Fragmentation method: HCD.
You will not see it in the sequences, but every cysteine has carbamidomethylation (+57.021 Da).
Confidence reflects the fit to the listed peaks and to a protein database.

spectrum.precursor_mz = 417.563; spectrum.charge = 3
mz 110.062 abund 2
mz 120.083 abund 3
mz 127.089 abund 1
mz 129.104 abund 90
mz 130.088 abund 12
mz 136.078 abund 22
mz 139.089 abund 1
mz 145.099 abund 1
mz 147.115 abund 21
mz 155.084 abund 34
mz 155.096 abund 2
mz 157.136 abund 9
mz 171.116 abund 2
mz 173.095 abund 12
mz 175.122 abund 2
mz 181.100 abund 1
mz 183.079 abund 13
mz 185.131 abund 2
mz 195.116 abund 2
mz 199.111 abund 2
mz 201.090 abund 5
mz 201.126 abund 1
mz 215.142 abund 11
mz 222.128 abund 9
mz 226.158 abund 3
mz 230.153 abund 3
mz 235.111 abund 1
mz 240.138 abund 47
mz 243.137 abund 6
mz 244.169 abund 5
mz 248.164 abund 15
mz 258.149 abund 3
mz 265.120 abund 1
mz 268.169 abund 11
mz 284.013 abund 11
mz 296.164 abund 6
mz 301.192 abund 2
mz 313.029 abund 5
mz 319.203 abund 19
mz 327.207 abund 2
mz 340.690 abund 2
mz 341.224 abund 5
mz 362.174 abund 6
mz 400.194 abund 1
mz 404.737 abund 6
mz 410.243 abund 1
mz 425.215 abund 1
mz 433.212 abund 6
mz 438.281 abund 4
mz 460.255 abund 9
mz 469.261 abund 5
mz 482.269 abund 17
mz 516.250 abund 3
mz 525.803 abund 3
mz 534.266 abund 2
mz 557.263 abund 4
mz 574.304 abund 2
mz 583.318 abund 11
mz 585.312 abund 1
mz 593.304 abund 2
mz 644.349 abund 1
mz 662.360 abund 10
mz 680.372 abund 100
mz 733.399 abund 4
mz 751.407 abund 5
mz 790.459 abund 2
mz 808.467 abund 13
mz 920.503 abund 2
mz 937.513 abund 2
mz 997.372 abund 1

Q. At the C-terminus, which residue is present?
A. That is lysine (K).

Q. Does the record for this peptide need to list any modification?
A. No, there is none to report.

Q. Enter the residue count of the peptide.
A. 11 residues.

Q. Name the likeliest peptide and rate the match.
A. EAIEKPTYATK, high

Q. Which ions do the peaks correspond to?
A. 129.104 y1-18, 130.088 y1-17, 136.078 imm. Y, 147.115 y1, 157.136 internal AI-28, 171.116 internal PT-28, 173.095 a2, 181.100 internal PT-18, 183.079 b2-18, 185.131 internal AI, 199.111 internal PT, 201.090 b2, 215.142 internal IE-28, 226.158 internal KP, 230.153 y2-18, 235.111 internal YA, 240.138 internal EK-18, 243.137 internal IE, 248.164 y2, 258.149 internal EK, 265.120 internal TY, 296.164 b3-18, 301.192 y3-18, 319.203 y3, 327.207 internal KPT, 340.690 y6^2, 362.174 internal PTY, 404.737 y7^2, 433.212 internal PTYA, 460.255 y8-18^2, 469.261 y8^2, 482.269 y4, 525.803 y9^2, 534.266 internal PTYAT, 583.318 y5, 662.360 y6-18, 680.372 y6, 751.407 b7-18, 790.459 y7-18, 808.467 y7, 937.513 y8

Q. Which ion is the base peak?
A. What appears at m/z 680.372 is y6, namely the last 6 residues (PTYATK), charge 1+.

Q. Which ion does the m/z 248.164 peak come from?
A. Assignment for m/z 248.164: y2, i.e. the last 2 residues (TK), charge 1+.

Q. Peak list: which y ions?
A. y1, y2, y3, y4, y5, y6, y7, y8 and y9.